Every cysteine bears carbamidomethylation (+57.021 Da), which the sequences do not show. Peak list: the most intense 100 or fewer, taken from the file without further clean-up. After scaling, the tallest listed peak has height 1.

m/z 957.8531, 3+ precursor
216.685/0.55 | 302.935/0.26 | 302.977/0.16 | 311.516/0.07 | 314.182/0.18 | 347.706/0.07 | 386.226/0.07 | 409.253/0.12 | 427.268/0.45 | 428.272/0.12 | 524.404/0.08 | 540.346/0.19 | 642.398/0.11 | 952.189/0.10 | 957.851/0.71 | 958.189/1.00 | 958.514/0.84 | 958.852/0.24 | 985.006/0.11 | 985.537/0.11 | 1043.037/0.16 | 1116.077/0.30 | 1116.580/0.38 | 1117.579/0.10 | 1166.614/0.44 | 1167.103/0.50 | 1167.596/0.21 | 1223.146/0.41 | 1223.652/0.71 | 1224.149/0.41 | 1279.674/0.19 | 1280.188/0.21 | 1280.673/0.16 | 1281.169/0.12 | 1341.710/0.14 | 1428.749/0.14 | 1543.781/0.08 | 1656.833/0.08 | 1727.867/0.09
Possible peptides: {"AGGKILTFDQLALDSPKGCGTVLLSGPR": "very likely, 90%"}
Modified residues: only the fixed ones
Elemental formula: C126H211N35O39S
Error: +1.8 ppm
Intensity explained: 60%
Bond coverage: 8 of 27
Protein: Large ribosomal subunit protein eL18 (RPL18, Q07020)
Residues the ladder does not order: A1-K4, F8-L13, P16-V22, L23-R28
Interpreted peaks: b4 (314.182), b8-NH3++ (386.226), b5-H2O (409.253), b5 (427.268), b5 isotope (428.272), b6 (540.346), y6 (642.398), p-NH3+++ (952.189), p+++ (957.851), p+++ isotope (958.189), y21++ (1116.077), y21++ isotope (1116.580), y22++ (1166.614), y23++ (1223.146), y23++ isotope (1223.652), y23++ 2nd isotope (1224.149), y24++ (1279.674), y13 (1341.710), y14 (1428.749), y15 (1543.781)

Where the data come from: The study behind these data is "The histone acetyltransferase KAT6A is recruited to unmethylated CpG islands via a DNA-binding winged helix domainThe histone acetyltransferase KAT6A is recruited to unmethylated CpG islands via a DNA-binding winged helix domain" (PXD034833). Organism: Homo sapiens. Whole cell NP-40 extracts; FLAG M2 agarose immunoprecipitation; on-bead trypsin digestion after reduction/alkylation; nanoLC C18 25 cm, 50-min gradient; Q Exactive HF data-dependent top10 acquisition, label free. Recorded for this sample: strain: HEK293; material: cells; extract: FLAG immunoprecipitation. Digestion protease: trypsin. Acquired on Q Exactive HF with HCD.